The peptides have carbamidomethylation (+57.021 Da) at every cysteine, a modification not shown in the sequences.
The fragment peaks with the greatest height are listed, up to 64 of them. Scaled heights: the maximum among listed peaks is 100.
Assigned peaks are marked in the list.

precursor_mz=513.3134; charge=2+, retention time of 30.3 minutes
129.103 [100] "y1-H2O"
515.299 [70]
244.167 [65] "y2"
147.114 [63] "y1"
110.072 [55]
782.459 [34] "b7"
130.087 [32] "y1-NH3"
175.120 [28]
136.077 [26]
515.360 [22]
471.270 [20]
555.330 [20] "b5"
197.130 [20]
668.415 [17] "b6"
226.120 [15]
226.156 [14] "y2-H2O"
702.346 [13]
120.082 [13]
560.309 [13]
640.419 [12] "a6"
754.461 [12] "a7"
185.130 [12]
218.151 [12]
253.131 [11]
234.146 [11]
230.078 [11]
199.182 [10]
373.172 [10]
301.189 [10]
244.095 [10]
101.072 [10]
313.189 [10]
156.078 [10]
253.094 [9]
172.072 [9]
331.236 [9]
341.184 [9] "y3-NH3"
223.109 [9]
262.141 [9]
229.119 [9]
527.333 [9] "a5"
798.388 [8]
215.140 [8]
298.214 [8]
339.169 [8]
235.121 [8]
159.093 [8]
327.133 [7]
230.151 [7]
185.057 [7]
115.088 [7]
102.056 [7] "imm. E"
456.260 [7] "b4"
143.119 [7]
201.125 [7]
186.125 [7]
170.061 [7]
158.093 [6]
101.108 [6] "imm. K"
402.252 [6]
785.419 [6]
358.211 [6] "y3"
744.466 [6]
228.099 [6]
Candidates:
  RGEIVINPK, probability 99%
Chemical formula: C45H80N14O13
Theoretical neutral mass: 1024.6029 Da
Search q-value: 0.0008
Protein: valine--tRNA ligase (VAS1, A0A1D8PHR0)
Position in protein: 554-562
Species: Candida albicans
Neutral mass: 1024.612 Da
Stretches of unproven order: R1-I4

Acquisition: Sample: Candida albicans. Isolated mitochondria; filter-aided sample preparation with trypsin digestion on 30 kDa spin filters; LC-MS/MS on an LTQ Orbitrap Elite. Protease: trypsin. Instrument: LTQ Orbitrap Elite (fragmentation by HCD).